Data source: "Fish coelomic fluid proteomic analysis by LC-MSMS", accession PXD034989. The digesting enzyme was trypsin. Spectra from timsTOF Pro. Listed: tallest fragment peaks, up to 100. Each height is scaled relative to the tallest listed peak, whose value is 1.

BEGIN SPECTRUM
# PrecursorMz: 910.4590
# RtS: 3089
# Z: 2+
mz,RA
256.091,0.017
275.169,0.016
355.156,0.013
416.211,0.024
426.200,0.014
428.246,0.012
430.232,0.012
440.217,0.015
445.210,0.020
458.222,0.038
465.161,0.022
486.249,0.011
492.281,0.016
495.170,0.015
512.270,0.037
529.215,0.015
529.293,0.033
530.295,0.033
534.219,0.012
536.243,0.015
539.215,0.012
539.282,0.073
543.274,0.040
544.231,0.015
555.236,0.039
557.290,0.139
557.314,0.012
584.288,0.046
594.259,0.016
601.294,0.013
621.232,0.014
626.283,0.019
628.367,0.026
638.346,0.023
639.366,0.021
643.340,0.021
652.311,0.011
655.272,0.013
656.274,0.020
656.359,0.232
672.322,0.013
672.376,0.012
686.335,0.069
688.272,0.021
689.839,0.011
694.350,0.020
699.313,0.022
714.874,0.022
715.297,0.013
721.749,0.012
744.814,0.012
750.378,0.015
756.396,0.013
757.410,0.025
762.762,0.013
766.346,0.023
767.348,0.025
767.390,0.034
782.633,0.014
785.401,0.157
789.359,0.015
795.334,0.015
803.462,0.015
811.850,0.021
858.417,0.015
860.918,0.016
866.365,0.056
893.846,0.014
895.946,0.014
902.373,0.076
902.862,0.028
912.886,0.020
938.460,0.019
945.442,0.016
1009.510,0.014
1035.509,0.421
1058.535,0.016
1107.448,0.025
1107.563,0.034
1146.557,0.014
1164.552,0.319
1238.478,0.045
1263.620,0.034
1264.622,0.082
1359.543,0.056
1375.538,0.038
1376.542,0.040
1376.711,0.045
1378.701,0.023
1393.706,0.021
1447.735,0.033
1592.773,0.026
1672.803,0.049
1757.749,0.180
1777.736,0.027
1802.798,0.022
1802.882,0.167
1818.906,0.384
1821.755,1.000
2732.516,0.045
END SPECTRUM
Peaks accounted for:
y4 492.281
y7 750.378
y9 938.460
y10 1035.509
y11 1164.552
y12 1263.620
y13 1376.711
y14 1447.735
y17²⁺ 860.918
b6 557.290
b7 656.359
b8 785.401
b4-H2O 355.156
b5-H2O 426.200
b6-H2O 539.282
b7-H2O 638.346
b8-H2O 767.390
a6 529.293
a7 628.367
a8 757.410
internal-PTSGNS 544.231
Proposed sequence: VEGSALVEPTSGNSLMTK
Confidence: 0.99
Monoisotopic mass: 1818.9033 Da | Explained intensity: 32% | Bonds covered: 9 of 17 | Measured neutral mass: 1818.903 Da